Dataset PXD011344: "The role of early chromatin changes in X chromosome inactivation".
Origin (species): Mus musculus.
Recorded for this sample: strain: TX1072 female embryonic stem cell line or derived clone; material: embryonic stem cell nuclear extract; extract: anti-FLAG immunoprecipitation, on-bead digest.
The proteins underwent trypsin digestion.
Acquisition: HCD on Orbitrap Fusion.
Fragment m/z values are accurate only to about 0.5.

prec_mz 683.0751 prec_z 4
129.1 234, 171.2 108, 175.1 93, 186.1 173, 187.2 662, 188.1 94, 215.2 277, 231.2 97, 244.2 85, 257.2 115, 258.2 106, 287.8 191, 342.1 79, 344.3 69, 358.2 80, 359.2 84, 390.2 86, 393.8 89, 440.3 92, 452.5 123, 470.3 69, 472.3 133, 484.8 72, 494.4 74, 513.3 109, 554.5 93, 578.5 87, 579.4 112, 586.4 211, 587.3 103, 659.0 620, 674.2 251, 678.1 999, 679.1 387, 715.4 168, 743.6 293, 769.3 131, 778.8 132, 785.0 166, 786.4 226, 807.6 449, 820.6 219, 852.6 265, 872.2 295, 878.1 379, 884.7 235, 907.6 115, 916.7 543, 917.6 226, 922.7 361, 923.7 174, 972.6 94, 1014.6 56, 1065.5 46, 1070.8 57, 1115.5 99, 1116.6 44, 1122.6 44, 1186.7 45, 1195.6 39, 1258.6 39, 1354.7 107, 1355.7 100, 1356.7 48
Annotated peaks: y6 586.4, y10 1014.6, y12 1186.7, y14 1354.7, y14++ 678.1, y14+++ 452.5, y15++ 743.6, y16++ 778.8, y19++ 922.7, b2 186.1, b3 257.2, b4 344.3, b5 472.3, b7 715.4, b8 786.4, b8++ 393.8, y2-NH3 187.2, b8-NH3 769.3, y1-H2O or b3++ 129.1, y17++ or b17++ 807.6, y18++ or y27+++ 872.2, b11 or y11 1115.5, y6 isotope 587.3, y14 isotope 1355.7
Candidates: {"NAASQQDAVTEGAMPAATGKDQPPSTGK selected as M+1": "leaning, 75%"}
Measured neutral mass: 2728.271 Da (M+1 peak)